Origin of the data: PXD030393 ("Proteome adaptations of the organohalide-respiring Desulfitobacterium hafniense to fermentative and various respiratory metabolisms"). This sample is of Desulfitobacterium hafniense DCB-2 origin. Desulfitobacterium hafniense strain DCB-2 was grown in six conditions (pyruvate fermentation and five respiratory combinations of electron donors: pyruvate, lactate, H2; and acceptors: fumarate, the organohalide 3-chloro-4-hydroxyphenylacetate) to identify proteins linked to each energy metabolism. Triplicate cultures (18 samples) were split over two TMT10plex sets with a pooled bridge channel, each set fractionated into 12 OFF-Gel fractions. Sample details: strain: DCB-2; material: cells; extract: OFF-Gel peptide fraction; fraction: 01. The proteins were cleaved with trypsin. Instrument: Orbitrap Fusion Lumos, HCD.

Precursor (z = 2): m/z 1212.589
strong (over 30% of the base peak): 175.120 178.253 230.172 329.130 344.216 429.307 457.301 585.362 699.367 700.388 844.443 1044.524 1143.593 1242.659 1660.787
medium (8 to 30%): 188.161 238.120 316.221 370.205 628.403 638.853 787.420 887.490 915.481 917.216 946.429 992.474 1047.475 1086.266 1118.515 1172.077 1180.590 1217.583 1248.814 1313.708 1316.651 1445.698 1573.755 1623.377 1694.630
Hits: {"(+229.16)-NIQDSGAEVVATSC(+57.02)PAC(+57.02)IM(+15.99)R": "99%"}
Modifications: a TMT 6/10/11-plex tag on the N-terminus, carbamidomethylation on C14, carbamidomethylation on C17 and oxidation on M19 | Molecular formula: C95[13C]4H167N28[15N]O35S3 | Intensity explained: 80% | Cleavages seen: 12 of 19 | Protein match: Glycolate oxidase iron-sulfur subunit (Dhaf_4384, B8FVI7) | Protein's organism: Desulfitobacterium hafniense | Measured neutral mass: 2423.163 Da | Residues the ladder does not order: T12-M19
Explained peaks:
175.12	y1
344.22	b1
457.30	b2
585.36	b3
700.39	b4
787.42	b5
844.44	b6
915.48	b7
1044.52	b8
1143.59	b9
1242.66	b10
1313.71	b11
699.37	y6-64
946.43	y8-64
1047.48	y9-64
1118.52	y10-64
1217.58	y11-64
1316.65	y12-64
1445.70	y13-64
1573.76	y15-64
1660.79	y16-64
316.22	a1
429.31	a2
887.49	a7
1180.59	precursor-64^2
329.13	int. C(+57.02)PA
230.17	intact tag